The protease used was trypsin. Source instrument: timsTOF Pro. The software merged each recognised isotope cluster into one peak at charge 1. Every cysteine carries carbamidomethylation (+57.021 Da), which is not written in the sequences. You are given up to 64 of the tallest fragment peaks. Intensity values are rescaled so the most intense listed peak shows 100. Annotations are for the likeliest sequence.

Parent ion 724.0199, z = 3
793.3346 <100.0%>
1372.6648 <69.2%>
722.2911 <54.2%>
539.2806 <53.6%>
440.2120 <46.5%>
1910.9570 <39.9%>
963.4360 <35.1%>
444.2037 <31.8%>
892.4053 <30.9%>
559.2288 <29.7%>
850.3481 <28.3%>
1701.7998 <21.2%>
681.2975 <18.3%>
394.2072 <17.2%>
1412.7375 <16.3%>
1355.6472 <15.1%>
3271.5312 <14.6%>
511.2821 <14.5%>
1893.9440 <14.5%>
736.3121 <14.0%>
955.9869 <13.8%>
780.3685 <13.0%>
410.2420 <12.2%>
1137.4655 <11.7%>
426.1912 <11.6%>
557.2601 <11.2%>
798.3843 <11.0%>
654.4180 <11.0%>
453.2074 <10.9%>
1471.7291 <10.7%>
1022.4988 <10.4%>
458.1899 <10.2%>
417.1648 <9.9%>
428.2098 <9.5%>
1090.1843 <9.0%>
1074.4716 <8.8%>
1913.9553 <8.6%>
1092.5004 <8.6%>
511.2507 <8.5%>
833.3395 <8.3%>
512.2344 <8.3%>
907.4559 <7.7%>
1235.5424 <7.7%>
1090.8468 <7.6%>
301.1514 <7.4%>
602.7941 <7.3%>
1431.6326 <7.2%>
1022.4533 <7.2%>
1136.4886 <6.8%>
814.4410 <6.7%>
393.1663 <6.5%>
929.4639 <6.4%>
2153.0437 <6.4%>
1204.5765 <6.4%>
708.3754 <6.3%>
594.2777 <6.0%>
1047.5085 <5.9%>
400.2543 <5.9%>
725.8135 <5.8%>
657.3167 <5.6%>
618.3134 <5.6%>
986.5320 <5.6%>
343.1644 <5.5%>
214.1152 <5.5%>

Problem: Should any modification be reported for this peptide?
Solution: None.

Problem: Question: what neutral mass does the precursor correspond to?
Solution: Mass (neutral) 2169.038 Da, computed as (m/z − 1.00728) × 3.

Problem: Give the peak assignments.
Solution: {"343.1644": "internal IGGD", "410.2420": "internal PALQ", "417.1648": "y6-17^2+", "426.1912": "y3-18", "440.2120": "internal PIGGD", "444.2037": "y3", "539.2806": "internal PIGGDV", "559.2288": "y4", "594.2777": "y9-17^2+", "602.7941": "y9^2+", "681.2975": "b7-18", "722.2911": "y5", "780.3685": "b8-18", "798.3843": "b8", "833.3395": "y6-17", "850.3481": "y6", "907.4559": "y16^2+", "955.9869": "y17^2+", "963.4360": "y7", "1074.4716": "y8-17", "1204.5765": "y9", "1355.6472": "y11-17", "1372.6648": "y11", "1471.7291": "y12", "1893.9440": "y17-17", "1910.9570": "y17"}

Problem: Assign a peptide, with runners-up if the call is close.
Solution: QMPIGGDVPALQLQYDHCK (prob. 0.99)

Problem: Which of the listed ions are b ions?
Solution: b8.

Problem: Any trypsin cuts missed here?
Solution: It has none.

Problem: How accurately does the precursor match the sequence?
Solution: Using the theoretical m/z of 724.0188, one obtains an error of +1.5 ppm.